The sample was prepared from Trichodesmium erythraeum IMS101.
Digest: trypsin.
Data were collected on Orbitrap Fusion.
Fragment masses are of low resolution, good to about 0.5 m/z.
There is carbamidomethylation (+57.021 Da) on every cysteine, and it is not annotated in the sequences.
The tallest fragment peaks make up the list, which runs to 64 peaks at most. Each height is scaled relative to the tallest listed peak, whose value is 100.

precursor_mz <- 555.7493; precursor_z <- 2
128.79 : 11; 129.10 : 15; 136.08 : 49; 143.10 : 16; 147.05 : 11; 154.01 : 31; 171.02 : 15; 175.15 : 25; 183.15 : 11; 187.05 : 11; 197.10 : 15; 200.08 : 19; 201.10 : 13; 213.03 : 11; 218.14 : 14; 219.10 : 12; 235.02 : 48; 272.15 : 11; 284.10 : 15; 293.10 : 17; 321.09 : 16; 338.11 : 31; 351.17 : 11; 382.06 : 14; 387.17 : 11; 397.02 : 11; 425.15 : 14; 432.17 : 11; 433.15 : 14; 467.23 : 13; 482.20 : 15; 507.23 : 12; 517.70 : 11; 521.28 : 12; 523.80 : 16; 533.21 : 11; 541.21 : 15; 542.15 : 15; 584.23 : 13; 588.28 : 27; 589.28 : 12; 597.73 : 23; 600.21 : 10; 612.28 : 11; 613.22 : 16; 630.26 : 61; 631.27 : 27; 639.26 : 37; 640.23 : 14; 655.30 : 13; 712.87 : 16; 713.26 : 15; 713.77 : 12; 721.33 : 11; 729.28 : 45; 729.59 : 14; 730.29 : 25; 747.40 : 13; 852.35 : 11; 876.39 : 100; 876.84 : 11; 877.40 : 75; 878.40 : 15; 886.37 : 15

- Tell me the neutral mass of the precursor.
  It comes to 1109.484 Da, via (m/z − 1.00728) × 2.

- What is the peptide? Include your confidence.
  1. SM[Oxidation]FVYEYR	very high, 99%

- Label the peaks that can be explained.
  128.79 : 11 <n/a>; 129.10 : 15 <n/a>; 136.08 : 49 <imm. Y>; 143.10 : 16 <n/a>; 147.05 : 11 <n/a>; 154.01 : 31 <n/a>; 171.02 : 15 <n/a>; 175.15 : 25 <y1>; 183.15 : 11 <n/a>; 187.05 : 11 <n/a>; 197.10 : 15 <n/a>; 200.08 : 19 <n/a>; 201.10 : 13 <n/a>; 213.03 : 11 <n/a>; 218.14 : 14 <n/a>; 219.10 : 12 <n/a>; 235.02 : 48 <b2>; 272.15 : 11 <n/a>; 284.10 : 15 <n/a>; 293.10 : 17 <n/a>; 321.09 : 16 <y2-NH3>; 338.11 : 31 <y2>; 351.17 : 11 <n/a>; 382.06 : 14 <b3>; 387.17 : 11 <n/a>; 397.02 : 11 <n/a>; 425.15 : 14 <n/a>; 432.17 : 11 <n/a>; 433.15 : 14 <n/a>; 467.23 : 13 <y3>; 482.20 : 15 <n/a>; 507.23 : 12 <n/a>; 517.70 : 11 <n/a>; 521.28 : 12 <n/a>; 523.80 : 16 <n/a>; 533.21 : 11 <n/a>; 541.21 : 15 <n/a>; 542.15 : 15 <n/a>; 584.23 : 13 <n/a>; 588.28 : 27 <n/a>; 589.28 : 12 <n/a>; 597.73 : 23 <n/a>; 600.21 : 10 <n/a>; 612.28 : 11 <y4-H2O>; 613.22 : 16 <y4-NH3>; 630.26 : 61 <y4>; 631.27 : 27 <y4 13C>; 639.26 : 37 <n/a>; 640.23 : 14 <n/a>; 655.30 : 13 <n/a>; 712.87 : 16 <n/a>; 713.26 : 15 <n/a>; 713.77 : 12 <n/a>; 721.33 : 11 <n/a>; 729.28 : 45 <y5>; 729.59 : 14 <n/a>; 730.29 : 25 <n/a>; 747.40 : 13 <n/a>; 852.35 : 11 <n/a>; 876.39 : 100 <y6>; 876.84 : 11 <n/a>; 877.40 : 75 <n/a>; 878.40 : 15 <n/a>; 886.37 : 15 <n/a>

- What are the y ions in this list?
  y1, y2, y3, y4, y5 and y6.

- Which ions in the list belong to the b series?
  b2 and b3.